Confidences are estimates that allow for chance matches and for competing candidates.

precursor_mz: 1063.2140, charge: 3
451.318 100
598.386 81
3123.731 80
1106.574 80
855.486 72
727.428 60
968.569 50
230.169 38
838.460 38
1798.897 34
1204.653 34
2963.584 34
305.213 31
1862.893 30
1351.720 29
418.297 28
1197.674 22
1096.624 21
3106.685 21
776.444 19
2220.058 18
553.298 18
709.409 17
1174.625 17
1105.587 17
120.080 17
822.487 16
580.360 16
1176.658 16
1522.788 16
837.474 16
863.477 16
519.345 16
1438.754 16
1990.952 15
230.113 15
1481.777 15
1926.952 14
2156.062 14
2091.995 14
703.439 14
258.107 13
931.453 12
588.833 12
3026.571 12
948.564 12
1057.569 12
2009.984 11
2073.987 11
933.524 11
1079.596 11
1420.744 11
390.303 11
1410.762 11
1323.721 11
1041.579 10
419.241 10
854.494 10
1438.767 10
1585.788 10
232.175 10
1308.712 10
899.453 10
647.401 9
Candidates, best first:
  (+304.21)-RIEGGSSNVFSM(+15.99)FEQ(+0.98)TQIQEFK(+304.21): 0.98
PTMs: a TMTpro tag on the N-terminus, oxidation on M12, deamidation on Q15 and a TMTpro tag on K22
Chemical formula: C128[13C]14H221N31[15N]4O45S
Precursor error: +1.5 ppm
Bond coverage: 14 of 21
Stretches of unproven order: R1-E3, G4-N8, F13-E14
Fragment matches:
y1	451.318
y2	598.386
y3	727.428
y4	855.486
y5	968.569
y6	1096.624
y7	1197.674
b3	703.439
b8	1105.587
b8^2+	553.298
b9	1204.653
b10	1351.720
b11	1438.767
b12	1585.788
b14^2+	931.453
b15	1990.952
b16	2091.995
b17	2220.058
y4-H2O	837.474
y4-NH3	838.460
y4-H2O^2+	419.241
y6-NH3	1079.596
y8-H2O	1308.712
b11-H2O	1420.744
b15-CH4SO	1926.952
b16-H2O	2073.987
b17-CH4SO	2156.062
a9	1176.658
a10	1323.721
a11	1410.762
int(TQ)	230.113
int(QE)	258.107
Imm-F	120.080
whole tag	305.213

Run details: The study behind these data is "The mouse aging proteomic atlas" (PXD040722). Species: Mus musculus. Recorded for this sample: strain: C57BL/6J; genotype: wild type; mixed in run: ages 6, 15, 24 and 30 months. Digestion enzyme: trypsin. The data come from Orbitrap Fusion Lumos.